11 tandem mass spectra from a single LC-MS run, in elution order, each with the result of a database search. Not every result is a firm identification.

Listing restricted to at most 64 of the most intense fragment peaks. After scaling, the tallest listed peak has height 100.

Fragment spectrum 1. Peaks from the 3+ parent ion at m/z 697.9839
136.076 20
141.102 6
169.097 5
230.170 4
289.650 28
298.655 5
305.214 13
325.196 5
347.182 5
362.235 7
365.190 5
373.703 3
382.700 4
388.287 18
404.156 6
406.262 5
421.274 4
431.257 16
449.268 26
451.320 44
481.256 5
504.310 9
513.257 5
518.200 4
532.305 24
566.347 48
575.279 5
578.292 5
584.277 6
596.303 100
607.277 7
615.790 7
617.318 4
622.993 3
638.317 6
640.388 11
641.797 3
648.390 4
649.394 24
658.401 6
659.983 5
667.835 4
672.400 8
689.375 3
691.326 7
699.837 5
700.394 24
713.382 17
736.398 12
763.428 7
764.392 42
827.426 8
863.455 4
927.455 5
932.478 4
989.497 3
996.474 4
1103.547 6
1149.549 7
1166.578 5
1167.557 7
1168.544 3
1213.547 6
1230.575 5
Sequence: [TMTpro]-GSM[Oxidation]PAYS[Phospho]GNNM[Oxidation]DK[TMTpro] (99%)
Mods: a TMTpro tag on the N-terminus, oxidation on M3, phosphorylation on S7, oxidation on M11 and a TMTpro tag on K13; Molecular formula: C71[13C]14H137N18[15N]4O32PS2; Taxon: Homo sapiens; Order taken from the database: P4-A5, S7-N9
Assigned peaks: 451.320 -> y(1) | 566.347 -> y(2) | 713.382 -> y(3) | 827.426 -> y(4) | 362.235 -> b(1) | 449.268 -> b(2) | 596.303 -> b(3) | 764.392 -> b(5) | 927.455 -> b(6) | 763.428 -> y(4)-64 | 1230.575 -> y(8)-98 | 615.790 -> y(8)-98^2 | 699.837 -> y(10)-98^2 | 431.257 -> b(2)-18 | 532.305 -> b(3)-64 | 578.292 -> b(3)-18 | 700.394 -> b(5)-64 | 863.455 -> b(6)-64 | 996.474 -> b(7)-98 | 421.274 -> a(2) | 736.398 -> a(5) | 141.102 -> internal-PA-28 | 169.097 -> internal-PA | 136.076 -> Y immonium | 305.214 -> cleaved tag

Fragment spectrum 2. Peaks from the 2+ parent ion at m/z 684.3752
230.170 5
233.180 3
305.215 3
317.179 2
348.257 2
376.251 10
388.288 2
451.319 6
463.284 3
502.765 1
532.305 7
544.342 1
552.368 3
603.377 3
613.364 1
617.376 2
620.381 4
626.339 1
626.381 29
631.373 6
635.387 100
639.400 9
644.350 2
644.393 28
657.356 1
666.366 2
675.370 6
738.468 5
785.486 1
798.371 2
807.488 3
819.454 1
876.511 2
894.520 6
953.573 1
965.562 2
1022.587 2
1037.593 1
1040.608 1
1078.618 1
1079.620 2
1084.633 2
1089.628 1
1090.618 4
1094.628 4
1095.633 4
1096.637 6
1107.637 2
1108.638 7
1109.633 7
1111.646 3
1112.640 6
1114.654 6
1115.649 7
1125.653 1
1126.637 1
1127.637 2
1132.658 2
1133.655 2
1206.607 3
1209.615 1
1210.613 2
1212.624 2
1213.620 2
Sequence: [TMTpro]-ASS[Phospho]VSTK[TMTpro] (98%)
Mods: a TMTpro tag on the N-terminus, phosphorylation on S3 and a TMTpro tag on K7; Molecular formula: C43[13C]14H101N10[15N]4O21P; Order taken from the database: none
Assigned peaks: 451.319 -> y(1) | 552.368 -> y(2) | 639.400 -> y(3) | 738.468 -> y(4) | 376.251 -> b(1) | 463.284 -> b(2) | 807.488 -> y(5)-98 | 894.520 -> y(6)-98 | 532.305 -> b(3)-98 | 631.373 -> b(4)-98 | 798.371 -> b(5)-18 | 819.454 -> b(6)-98 | 348.257 -> a(1) | 635.387 -> parent-98^2 | 675.370 -> parent-18^2 | 305.215 -> cleaved tag

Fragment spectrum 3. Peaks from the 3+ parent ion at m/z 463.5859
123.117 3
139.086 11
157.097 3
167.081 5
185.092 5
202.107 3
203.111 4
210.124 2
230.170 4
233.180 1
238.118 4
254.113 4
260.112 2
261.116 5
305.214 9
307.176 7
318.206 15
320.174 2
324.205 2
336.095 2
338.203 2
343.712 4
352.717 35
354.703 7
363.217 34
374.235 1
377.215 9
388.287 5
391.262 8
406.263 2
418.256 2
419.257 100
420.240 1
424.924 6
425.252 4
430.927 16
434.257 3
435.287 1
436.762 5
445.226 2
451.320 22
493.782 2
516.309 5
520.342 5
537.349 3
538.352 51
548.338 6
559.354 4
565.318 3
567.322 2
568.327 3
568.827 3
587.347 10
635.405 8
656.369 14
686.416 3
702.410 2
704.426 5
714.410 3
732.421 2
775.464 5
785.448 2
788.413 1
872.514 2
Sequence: [TMTpro]-NPAS[Phospho]PSK[TMTpro] (99%)
Mods: a TMTpro tag on the N-terminus, phosphorylation on S4 and a TMTpro tag on K7; Molecular formula: C45[13C]14H100N11[15N]4O20P; Order taken from the database: none
Assigned peaks: 451.320 -> y(1) | 538.352 -> y(2) | 635.405 -> y(3) | 318.206 -> y(3)^2 | 419.257 -> b(1) | 516.309 -> b(2) | 587.347 -> b(3) | 520.342 -> y(2)-18 | 704.426 -> y(4)-98 | 352.717 -> y(4)-98^2 | 775.464 -> y(5)-98 | 872.514 -> y(6)-98 | 436.762 -> y(6)-98^2 | 656.369 -> b(4)-98 | 391.262 -> a(1) | 559.354 -> a(3) | 430.927 -> parent-98^3 | 157.097 -> internal-PS-28 | 167.081 -> internal-PS-18 | 185.092 -> internal-PS | 336.095 -> internal-PAS[Phospho] | 305.214 -> cleaved tag

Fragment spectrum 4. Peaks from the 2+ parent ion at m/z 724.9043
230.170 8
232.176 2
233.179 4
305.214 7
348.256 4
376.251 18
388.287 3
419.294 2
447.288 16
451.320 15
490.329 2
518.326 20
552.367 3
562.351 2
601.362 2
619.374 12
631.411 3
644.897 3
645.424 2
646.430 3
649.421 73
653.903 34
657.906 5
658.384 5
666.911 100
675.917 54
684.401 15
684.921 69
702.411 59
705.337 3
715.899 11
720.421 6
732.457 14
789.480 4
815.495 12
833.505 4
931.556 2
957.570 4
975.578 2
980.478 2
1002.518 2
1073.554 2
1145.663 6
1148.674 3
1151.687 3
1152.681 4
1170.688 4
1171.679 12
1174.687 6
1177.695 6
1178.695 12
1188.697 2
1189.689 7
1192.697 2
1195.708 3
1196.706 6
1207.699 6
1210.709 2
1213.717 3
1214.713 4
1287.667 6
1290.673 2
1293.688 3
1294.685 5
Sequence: [TMTpro]-AAATT[Phospho]PTK[TMTpro] (99%)
Mods: a TMTpro tag on the N-terminus, phosphorylation on T5 and a TMTpro tag on K8; Molecular formula: C48[13C]14H108N11[15N]4O21P; Taxon: Homo sapiens; Order taken from the database: none
Assigned peaks: 451.320 -> y(1) | 552.367 -> y(2) | 649.421 -> y(3) | 1002.518 -> y(6) | 1073.554 -> y(7) | 376.251 -> b(1) | 447.288 -> b(2) | 518.326 -> b(3) | 619.374 -> b(4) | 631.411 -> y(3)-18 | 732.457 -> y(4)-98 | 833.505 -> y(5)-98 | 975.578 -> y(7)-98 | 601.362 -> b(4)-18 | 702.411 -> b(5)-98 | 980.478 -> b(7)-18 | 348.256 -> a(1) | 419.294 -> a(2) | 490.329 -> a(3) | 675.917 -> parent-98^2 | 715.899 -> parent-18^2 | 305.214 -> cleaved tag

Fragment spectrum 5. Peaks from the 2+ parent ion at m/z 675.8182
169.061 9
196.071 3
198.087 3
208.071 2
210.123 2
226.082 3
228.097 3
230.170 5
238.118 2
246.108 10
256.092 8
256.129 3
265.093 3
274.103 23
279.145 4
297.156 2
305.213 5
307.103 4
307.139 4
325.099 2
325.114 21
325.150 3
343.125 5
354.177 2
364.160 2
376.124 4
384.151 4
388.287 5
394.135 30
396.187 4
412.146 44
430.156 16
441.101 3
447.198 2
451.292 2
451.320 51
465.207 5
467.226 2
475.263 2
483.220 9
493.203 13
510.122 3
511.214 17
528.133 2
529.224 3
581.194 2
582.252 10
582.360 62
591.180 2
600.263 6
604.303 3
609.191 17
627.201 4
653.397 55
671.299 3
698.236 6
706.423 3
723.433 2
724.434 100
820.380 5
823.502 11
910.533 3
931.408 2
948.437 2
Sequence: [Acetyl]-SGSS[Phospho]SVAAMK[TMTpro] (90%)
Mods: acetylation on the N-terminus, phosphorylation on S4 and a TMTpro tag on K10; Molecular formula: C46[13C]7H93N12[15N]2O22PS; Taxon: Homo sapiens; Order taken from the database: S1-S3
Assigned peaks: 451.320 -> y(1) | 582.360 -> y(2) | 653.397 -> y(3) | 724.434 -> y(4) | 823.502 -> y(5) | 910.533 -> y(6) | 274.103 -> b(3) | 441.101 -> b(4) | 528.133 -> b(5) | 627.201 -> b(6) | 698.236 -> b(7) | 706.423 -> y(4)-18 | 169.061 -> b(2)-18 | 256.092 -> b(3)-18 | 343.125 -> b(4)-98 | 430.156 -> b(5)-98 | 510.122 -> b(5)-18 | 529.224 -> b(6)-98 | 609.191 -> b(6)-18 | 600.263 -> b(7)-98 | 671.299 -> b(8)-98 | 246.108 -> a(3) | 305.213 -> cleaved tag

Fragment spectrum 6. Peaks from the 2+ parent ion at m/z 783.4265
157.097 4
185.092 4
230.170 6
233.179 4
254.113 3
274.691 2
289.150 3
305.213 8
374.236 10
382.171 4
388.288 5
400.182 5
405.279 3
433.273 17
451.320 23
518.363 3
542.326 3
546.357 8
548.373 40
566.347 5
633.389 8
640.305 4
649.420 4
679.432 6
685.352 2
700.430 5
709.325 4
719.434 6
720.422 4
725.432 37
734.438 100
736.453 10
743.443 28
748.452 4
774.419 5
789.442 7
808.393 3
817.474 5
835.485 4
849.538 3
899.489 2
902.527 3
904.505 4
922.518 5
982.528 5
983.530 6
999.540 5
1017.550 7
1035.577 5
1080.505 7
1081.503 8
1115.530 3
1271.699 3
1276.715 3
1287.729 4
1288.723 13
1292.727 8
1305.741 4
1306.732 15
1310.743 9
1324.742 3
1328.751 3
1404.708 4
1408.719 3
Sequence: [TMTpro]-QISSS[Phospho]LDK[TMTpro] (98%)
Mods: a TMTpro tag on the N-terminus, phosphorylation on S5 and a TMTpro tag on K8; Molecular formula: C52[13C]14H115N12[15N]4O24P; Taxon: Homo sapiens; Order taken from the database: none
Assigned peaks: 451.320 -> y(1) | 566.347 -> y(2) | 679.432 -> y(3) | 433.273 -> b(1) | 546.357 -> b(2) | 633.389 -> b(3) | 720.422 -> b(4) | 1115.530 -> b(7) | 748.452 -> y(4)-98 | 835.485 -> y(5)-98 | 922.518 -> y(6)-98 | 789.442 -> b(5)-98 | 902.527 -> b(6)-98 | 1017.550 -> b(7)-98 | 405.279 -> a(1) | 518.363 -> a(2) | 734.438 -> parent-98^2 | 774.419 -> parent-18^2 | 305.213 -> cleaved tag

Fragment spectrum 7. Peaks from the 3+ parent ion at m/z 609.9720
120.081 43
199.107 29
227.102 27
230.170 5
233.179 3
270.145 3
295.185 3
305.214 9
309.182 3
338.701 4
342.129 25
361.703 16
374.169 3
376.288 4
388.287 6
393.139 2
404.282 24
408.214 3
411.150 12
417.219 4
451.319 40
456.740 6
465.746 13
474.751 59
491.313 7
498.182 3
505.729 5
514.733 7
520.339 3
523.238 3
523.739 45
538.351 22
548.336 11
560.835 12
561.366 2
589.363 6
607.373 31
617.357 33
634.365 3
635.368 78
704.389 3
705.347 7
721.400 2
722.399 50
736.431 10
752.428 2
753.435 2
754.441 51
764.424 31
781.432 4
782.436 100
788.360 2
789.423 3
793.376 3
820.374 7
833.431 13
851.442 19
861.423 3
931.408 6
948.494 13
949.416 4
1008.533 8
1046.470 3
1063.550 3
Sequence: [TMTpro]-VSGSFPEDS[Phospho]SK[TMTpro] (98%)
Mods: a TMTpro tag on the N-terminus, phosphorylation on S9 and a TMTpro tag on K11; Molecular formula: C64[13C]14H125N14[15N]4O29P; Taxon: Homo sapiens; Order taken from the database: none
Assigned peaks: 451.319 -> y(1) | 538.351 -> y(2) | 705.347 -> y(3) | 820.374 -> y(4) | 949.416 -> y(5) | 1046.470 -> y(6) | 523.739 -> y(6)^2 | 404.282 -> b(1) | 491.313 -> b(2) | 548.336 -> b(3) | 635.368 -> b(4) | 782.436 -> b(5) | 1008.533 -> b(7) | 607.373 -> y(3)-98 | 722.399 -> y(4)-98 | 361.703 -> y(4)-98^2 | 851.442 -> y(5)-98 | 931.408 -> y(5)-18 | 948.494 -> y(6)-98 | 474.751 -> y(6)-98^2 | 514.733 -> y(6)-18^2 | 617.357 -> b(4)-18 | 764.424 -> b(5)-18 | 376.288 -> a(1) | 520.339 -> a(3) | 754.441 -> a(5) | 199.107 -> internal-PE-28 | 227.102 -> internal-PE | 342.129 -> internal-PED | 374.169 -> internal-FPE | 120.081 -> F immonium | 305.214 -> cleaved tag

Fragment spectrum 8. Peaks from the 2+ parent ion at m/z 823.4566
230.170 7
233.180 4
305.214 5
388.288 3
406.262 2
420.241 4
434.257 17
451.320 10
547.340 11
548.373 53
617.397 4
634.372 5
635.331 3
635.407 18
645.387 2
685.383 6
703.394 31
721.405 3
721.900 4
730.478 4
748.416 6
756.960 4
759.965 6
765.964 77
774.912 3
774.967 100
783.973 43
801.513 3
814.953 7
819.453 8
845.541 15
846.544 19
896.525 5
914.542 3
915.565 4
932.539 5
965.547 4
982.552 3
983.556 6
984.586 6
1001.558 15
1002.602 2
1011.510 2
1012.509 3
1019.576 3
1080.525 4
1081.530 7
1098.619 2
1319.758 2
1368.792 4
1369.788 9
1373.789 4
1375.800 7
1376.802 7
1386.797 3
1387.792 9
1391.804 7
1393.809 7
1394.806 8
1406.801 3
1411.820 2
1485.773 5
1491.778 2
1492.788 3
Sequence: [TMTpro]-ELSS[Phospho]PISPK[TMTpro] (98%)
Mods: a TMTpro tag on the N-terminus, phosphorylation on S4 and a TMTpro tag on K9; Molecular formula: C58[13C]14H123N12[15N]4O24P; Taxon: Homo sapiens; Order taken from the database: P5-I6
Assigned peaks: 451.320 -> y(1) | 548.373 -> y(2) | 635.407 -> y(3) | 845.541 -> y(5) | 434.257 -> b(1) | 547.340 -> b(2) | 634.372 -> b(3) | 1011.510 -> b(6) | 617.397 -> y(3)-18 | 730.478 -> y(4)-18 | 703.394 -> b(4)-98 | 1080.525 -> b(7)-18 | 406.262 -> a(1) | 305.214 -> cleaved tag | 1012.509 -> b(6) 13C

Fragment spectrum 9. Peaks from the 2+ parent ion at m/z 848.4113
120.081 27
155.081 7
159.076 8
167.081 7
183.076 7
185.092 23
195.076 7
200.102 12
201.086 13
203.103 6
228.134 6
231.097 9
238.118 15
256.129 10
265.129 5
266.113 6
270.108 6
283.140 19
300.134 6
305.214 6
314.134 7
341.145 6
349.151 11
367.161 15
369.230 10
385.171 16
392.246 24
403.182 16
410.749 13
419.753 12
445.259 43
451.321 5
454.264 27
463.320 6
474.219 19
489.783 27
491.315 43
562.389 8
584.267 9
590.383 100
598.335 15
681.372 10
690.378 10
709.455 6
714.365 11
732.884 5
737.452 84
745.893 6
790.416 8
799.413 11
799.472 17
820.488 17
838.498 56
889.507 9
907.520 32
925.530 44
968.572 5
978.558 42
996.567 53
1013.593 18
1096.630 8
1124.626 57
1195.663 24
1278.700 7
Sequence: [TMTpro]-SVVFTSAQAT[Phospho]TEA (65%) / [TMTpro]-SVVFTSAQATT[Phospho]EA (35%)
The peaks do not settle the modification site.
Taxon: Homo sapiens
Assigned peaks for the first candidate: 392.246 -> b(1) | 491.315 -> b(2) | 590.383 -> b(3) | 737.452 -> b(4) | 838.498 -> b(5) | 925.530 -> b(6) | 996.567 -> b(7) | 1124.626 -> b(8) | 1195.663 -> b(9) | 201.086 -> y(2)-18 | 403.182 -> y(4)-98 | 474.219 -> y(5)-98 | 820.488 -> b(5)-18 | 907.520 -> b(6)-18 | 978.558 -> b(7)-18 | 1278.700 -> b(10)-98 | 463.320 -> a(2) | 562.389 -> a(3) | 709.455 -> a(4) | 968.572 -> a(7) | 1096.630 -> a(8) | 159.076 -> internal-SA | 200.102 -> internal-AQ | 203.103 -> internal-TE-28 | 231.097 -> internal-TE | 120.081 -> F immonium | 305.214 -> cleaved tag

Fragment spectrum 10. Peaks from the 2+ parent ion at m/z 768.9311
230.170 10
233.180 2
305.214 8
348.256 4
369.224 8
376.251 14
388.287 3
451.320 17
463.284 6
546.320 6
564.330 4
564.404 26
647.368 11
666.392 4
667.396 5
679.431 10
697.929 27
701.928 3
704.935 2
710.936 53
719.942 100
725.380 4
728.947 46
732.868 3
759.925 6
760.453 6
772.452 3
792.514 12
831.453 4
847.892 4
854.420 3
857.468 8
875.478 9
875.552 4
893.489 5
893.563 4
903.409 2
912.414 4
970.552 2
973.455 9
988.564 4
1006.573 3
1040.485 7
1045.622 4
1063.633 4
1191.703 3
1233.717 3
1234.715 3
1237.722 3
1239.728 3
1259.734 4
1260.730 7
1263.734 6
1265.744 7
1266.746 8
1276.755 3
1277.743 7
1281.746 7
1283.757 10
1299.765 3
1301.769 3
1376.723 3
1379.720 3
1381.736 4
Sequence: [TMTpro]-ASTT[Phospho]LDIK[TMTpro] (85%) / [TMTpro]-AST[Phospho]TLDIK[TMTpro] (15%)
The peaks do not settle the modification site.
Mods: a TMTpro tag on the N-terminus, phosphorylation on T4 and a TMTpro tag on K8; Molecular formula: C52[13C]14H116N11[15N]4O23P; Taxon: Homo sapiens; Order taken from the database: none
Assigned peaks for the first candidate: 451.320 -> y(1) | 564.404 -> y(2) | 679.431 -> y(3) | 792.514 -> y(4) | 376.251 -> b(1) | 463.284 -> b(2) | 564.330 -> b(3) | 973.455 -> b(6) | 875.552 -> y(5)-98 | 1063.633 -> y(7)-98 | 546.320 -> b(3)-18 | 647.368 -> b(4)-98 | 760.453 -> b(5)-98 | 875.478 -> b(6)-98 | 988.564 -> b(7)-98 | 348.256 -> a(1) | 719.942 -> parent-98^2 | 759.925 -> parent-18^2 | 305.214 -> cleaved tag

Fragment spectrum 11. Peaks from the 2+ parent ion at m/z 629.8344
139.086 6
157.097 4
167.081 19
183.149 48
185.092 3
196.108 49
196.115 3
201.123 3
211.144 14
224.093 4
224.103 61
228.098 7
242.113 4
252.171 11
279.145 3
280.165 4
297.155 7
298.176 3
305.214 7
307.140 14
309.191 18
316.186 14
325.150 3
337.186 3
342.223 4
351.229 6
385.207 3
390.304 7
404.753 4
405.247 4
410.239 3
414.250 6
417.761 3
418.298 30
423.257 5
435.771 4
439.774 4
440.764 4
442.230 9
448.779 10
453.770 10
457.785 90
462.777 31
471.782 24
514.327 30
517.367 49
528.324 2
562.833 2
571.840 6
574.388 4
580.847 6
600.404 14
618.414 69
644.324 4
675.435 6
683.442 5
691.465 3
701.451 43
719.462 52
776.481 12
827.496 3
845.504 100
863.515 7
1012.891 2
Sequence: [TMTpro]-LVTTGS[Phospho]PIS (99%)
Mods: a TMTpro tag on the N-terminus and phosphorylation on S6; Molecular formula: C46[13C]7H93N10[15N]2O20P; Taxon: Homo sapiens; Order taken from the database: P7-S9
Assigned peaks: 316.186 -> y(3) | 418.298 -> b(1) | 517.367 -> b(2) | 618.414 -> b(3) | 719.462 -> b(4) | 776.481 -> b(5) | 201.123 -> y(2)-18 | 298.176 -> y(3)-18 | 385.207 -> y(4)-98 | 442.230 -> y(5)-98 | 644.324 -> y(7)-98 | 600.404 -> b(3)-18 | 701.451 -> b(4)-18 | 845.504 -> b(6)-98 | 390.304 -> a(1) | 691.465 -> a(4) | 580.847 -> parent-98^2 | 183.149 -> internal-PI-28 | 211.144 -> internal-PI | 305.214 -> cleaved tag

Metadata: Biological source: Homo sapiens. The study builds a human iPSC-derived sensory neuron model of paclitaxel-induced axon degeneration and screens kinase inhibitors for neuroprotection, identifying STE20 kinases (MAP4K4, MINK1, TNIK) as targets. This dataset holds the 24 high-pH reversed-phase fractions of one TMTpro 18plex phosphoproteome multiplex, in which the compared conditions are mixed within each run. Recorded for this sample: run type: fraction series; extract: Fe-NTA phosphopeptide enrichment; fraction: 10. The proteins underwent trypsin digestion. Fragmentation by HCD; spectra measured on Orbitrap Ascend.